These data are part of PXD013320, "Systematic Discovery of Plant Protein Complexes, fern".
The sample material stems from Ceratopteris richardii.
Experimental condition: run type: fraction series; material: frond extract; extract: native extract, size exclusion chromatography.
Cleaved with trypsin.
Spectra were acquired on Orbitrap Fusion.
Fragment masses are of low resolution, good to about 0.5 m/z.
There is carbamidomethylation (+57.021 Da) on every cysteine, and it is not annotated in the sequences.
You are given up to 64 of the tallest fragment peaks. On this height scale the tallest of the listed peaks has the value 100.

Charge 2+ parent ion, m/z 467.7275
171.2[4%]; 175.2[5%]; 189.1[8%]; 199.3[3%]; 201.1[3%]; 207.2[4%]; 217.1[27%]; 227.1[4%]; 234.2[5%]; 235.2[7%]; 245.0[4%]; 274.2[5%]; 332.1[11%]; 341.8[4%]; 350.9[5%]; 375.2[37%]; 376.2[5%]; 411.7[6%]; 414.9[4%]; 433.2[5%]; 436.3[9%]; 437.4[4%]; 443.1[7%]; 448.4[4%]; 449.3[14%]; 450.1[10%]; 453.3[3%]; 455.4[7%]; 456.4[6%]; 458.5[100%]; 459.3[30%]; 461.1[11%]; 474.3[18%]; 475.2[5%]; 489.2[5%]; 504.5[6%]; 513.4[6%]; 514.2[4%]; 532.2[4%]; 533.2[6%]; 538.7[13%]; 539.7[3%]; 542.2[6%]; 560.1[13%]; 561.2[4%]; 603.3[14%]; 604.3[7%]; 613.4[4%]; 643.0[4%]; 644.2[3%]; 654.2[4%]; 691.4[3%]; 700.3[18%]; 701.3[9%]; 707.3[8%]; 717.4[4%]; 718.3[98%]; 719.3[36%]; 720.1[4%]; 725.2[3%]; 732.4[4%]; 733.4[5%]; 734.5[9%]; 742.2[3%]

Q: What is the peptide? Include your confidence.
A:
#1 SEDEVTVR	high

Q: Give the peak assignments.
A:
- precursor-H2O(2+), 458.5
- y6, 718.3
- y3, 375.2
- y6 13C, 719.3
- b2, 217.1
- y6-H2O, 700.3
- y4, 474.3
- y5, 603.3
- b5, 560.1
- b4, 461.1
- b3, 332.1
- a2, 189.1
- y5 13C, 604.3
- b4-H2O, 443.1
- b5-H2O, 542.2
- y1, 175.2
- y2, 274.2
- y3 13C, 376.2
- y4 13C, 475.2
- b5 13C, 561.2
- b7-H2O, 742.2

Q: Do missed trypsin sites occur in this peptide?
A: No missed sites.